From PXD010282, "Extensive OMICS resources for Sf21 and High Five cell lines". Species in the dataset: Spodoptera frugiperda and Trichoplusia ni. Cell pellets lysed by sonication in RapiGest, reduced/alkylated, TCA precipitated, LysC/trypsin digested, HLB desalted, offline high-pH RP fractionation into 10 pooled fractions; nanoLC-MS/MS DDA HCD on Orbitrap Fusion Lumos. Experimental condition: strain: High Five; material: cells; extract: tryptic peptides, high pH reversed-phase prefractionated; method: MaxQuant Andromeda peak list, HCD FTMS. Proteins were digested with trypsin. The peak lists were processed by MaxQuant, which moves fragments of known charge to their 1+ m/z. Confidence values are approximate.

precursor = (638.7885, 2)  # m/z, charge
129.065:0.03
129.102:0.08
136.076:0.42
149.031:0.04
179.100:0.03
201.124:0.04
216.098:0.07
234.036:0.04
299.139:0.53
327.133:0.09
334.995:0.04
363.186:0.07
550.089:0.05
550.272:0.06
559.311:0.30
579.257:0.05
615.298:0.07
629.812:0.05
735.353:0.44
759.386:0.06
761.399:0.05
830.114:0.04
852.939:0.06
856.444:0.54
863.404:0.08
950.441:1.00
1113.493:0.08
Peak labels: 550.272 y4, 735.353 y6 +GQ, 863.404 y7 +Q, 950.441 y8 +S, 1113.493 y9 +Y, 327.133 b2 +YY, 299.139 a2, 216.098 int SQ, 136.076 imm(Y)
Likeliest peptide: YYSQGQFNNR
Probability: 99%
Molecular formula: C56H77N17O18; Monoisotopic mass: 1275.5632 Da; Intensity explained: 63%; Backbone bonds with an ion: 5 of 9; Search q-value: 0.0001; Source protein: CD109 antigen (LOC113505287, A0A7E5WTV5); Stretches of unproven order: G5-Q6, F7-R10